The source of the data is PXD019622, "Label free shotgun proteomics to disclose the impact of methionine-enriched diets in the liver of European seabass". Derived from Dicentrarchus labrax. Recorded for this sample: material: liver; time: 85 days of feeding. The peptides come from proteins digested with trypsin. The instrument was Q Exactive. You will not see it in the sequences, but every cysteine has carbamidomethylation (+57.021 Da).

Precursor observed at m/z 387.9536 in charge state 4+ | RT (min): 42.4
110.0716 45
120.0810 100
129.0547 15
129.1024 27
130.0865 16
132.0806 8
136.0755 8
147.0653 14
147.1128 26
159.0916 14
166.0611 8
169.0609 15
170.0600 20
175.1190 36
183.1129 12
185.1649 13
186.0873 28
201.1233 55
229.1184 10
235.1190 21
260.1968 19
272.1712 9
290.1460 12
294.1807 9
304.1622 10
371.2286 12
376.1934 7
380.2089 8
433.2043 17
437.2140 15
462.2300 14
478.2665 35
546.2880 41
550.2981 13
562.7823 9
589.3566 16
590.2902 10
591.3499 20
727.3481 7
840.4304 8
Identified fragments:
175.1190  y1 +R
290.1460  y2 +D
462.2300  y4 +TA
590.2902  y5 +Q
727.3481  y6 +H
840.4304  y7 +L
562.7823  y9 2+ +HF
185.1649  a2
110.0716  immonium H
120.0810  immonium F
Best hit: VLDPHFLHQTADR
Chance of being right: 99%
Also possible: none close
PTMs: none | Precursor mass error: +0.5 ppm | Bonds covered: 7 of 12 | Protein match: CMP-N-acetylneuraminate-beta-galactosamide-alpha-2,3-sialyltransferase 4 (st3gal4, A0A8C4GNI2) | Species: Dicentrarchus labrax | Measured neutral mass: 1547.785 Da